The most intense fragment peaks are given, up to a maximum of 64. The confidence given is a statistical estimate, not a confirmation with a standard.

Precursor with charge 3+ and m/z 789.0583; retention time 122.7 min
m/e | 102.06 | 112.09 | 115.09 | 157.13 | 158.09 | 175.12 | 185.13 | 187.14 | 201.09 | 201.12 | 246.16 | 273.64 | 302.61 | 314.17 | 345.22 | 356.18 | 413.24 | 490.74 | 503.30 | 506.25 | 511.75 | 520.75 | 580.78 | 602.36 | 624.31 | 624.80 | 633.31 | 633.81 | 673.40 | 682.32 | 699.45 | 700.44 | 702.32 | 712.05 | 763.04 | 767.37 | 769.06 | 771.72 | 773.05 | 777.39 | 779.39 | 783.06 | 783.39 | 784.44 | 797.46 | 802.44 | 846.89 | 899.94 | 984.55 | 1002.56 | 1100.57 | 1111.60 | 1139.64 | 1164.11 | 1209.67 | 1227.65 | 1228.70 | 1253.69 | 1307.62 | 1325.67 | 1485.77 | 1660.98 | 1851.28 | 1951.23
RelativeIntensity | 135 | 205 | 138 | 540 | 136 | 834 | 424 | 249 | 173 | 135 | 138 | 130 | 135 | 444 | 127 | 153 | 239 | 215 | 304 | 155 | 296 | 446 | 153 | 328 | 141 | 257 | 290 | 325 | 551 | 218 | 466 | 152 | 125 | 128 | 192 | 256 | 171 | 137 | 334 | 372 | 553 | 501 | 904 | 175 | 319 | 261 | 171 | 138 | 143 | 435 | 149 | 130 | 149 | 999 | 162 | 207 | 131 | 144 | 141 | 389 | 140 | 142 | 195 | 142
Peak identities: p-NH3 3+ = 783.39, y1 = 175.12, y7 = 673.40, a2 = 157.13, p-H2O 3+ = 783.06, b3 = 314.17, y10 = 1002.56, b2 = 185.13, y6 = 602.36, b7 = 797.46, y5 = 503.30, y8 = 802.44, b12 2+ = 624.80, b4 = 413.24, b13 2+ = 682.32, immonium R-NH3 = 112.09, y8-H2O = 784.44, int(EA) = 201.09, b16 2+ = 846.89, b11-NH3 2+ = 580.78, y11-NH3 = 1100.57, y10-H2O = 984.55, y2 = 246.16, y1-NH3 = 158.09, int(SL) = 201.12, immonium E = 102.06, y3 = 345.22
Peptide: ALEVLRDAAAEADSLEAVASVAR, carrying a calcium ion in place of two protons (+37.947 Da) at an undetermined site
Reliability: high, 90%

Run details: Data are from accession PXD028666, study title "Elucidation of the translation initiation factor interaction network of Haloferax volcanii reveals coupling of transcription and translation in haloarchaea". This one is from Haloferax volcanii. Sample details: material: cytoplasmic extract, nickel affinity eluate; extract: His6-tag co-affinity isolation, tryptic digest. Enzyme: trypsin. The fragmentation method was HCD, and the measurements were made on LTQ Orbitrap Velos.